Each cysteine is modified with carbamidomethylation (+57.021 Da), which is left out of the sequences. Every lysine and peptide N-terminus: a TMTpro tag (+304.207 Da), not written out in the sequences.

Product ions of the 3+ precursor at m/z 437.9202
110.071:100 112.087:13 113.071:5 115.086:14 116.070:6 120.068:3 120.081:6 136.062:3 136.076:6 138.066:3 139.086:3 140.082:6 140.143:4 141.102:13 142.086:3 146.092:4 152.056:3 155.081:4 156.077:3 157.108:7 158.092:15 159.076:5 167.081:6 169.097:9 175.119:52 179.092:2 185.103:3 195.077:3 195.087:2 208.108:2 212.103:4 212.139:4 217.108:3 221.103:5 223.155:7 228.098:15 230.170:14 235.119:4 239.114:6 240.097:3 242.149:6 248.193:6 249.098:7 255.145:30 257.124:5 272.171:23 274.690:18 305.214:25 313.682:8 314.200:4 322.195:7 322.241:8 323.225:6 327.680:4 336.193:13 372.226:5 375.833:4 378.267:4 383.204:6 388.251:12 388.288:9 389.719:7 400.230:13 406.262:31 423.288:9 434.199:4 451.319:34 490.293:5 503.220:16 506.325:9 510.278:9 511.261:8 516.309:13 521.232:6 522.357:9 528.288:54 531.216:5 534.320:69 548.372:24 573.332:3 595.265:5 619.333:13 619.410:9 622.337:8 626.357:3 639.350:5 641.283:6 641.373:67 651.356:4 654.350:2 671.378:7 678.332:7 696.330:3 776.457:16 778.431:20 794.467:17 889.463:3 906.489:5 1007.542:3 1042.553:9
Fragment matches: y1 (175.119), y2 (272.171), y3 (400.230), y4 (528.288), y5 (641.373), y6 (778.431), y6(2+) (389.719), y7 (906.489), b1 (406.262), b2 (534.320), b3 (671.378), b3(2+) (336.193), y1-18 (157.108), y1-17 (158.092), y2-17 (255.145), y3-17 (383.204), y4-18 (510.278), y4-17 (511.261), y7-17 (889.463), b2-18 (516.309), b3-17 (654.350), b3-17(2+) (327.680), a1 (378.267), a2 (506.325), int. IQ (242.149), int. QQ (257.124), H immonium (110.071), R-17 immonium (112.087), whole tag (305.214)
Hits: {"TQHIQQPR": "99%"}
Modified residues: only the fixed ones | Chemical formula: C50[13C]7H95N17[15N]2O16 | Theoretical neutral mass: 1310.7380 Da | Precursor error: +0.6 ppm | Explained intensity: 55% | Bonds covered: 7 of 7 | Taxon: Mus musculus | Stretches of unproven order: none

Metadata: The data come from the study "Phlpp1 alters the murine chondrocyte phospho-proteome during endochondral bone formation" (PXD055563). The sample comes from Mus musculus. Proteolytic enzyme: trypsin. What were the spectra measured on? Orbitrap Fusion Lumos.